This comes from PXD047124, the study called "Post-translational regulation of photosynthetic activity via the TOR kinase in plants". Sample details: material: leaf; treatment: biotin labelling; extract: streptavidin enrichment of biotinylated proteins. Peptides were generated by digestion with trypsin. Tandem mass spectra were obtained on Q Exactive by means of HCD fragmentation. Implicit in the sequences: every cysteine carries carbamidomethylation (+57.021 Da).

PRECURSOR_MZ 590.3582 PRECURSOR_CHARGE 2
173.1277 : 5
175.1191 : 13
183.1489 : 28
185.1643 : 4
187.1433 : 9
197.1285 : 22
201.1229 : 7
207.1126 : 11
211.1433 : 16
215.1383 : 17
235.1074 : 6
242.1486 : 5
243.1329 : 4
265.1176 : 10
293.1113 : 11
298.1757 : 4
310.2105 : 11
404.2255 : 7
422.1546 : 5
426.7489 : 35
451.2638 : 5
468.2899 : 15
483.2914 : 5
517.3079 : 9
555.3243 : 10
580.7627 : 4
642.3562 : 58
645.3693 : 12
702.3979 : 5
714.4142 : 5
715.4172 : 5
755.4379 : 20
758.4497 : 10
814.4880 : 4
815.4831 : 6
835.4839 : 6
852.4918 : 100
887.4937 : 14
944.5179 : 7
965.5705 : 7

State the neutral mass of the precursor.
1178.702 Da, which is the difference m/z − 1.00728 multiplied by 2.

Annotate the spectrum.
173.1277 int. IS-CO | 175.1191 y1 | 183.1489 int. LP-CO | 187.1433 a2 | 197.1285 b2-H2O | 201.1229 int. IS | 211.1433 int. LP | 215.1383 b2 | 298.1757 int. PIS | 310.2105 b3-H2O | 426.7489 y8++ | 451.2638 y4-NH3 | 468.2899 y4 | 483.2914 y9++ | 555.3243 y5 | 642.3562 y6 | 755.4379 y7 | 852.4918 y8 | 965.5705 y9

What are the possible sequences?
LTLPISSPPVR 99%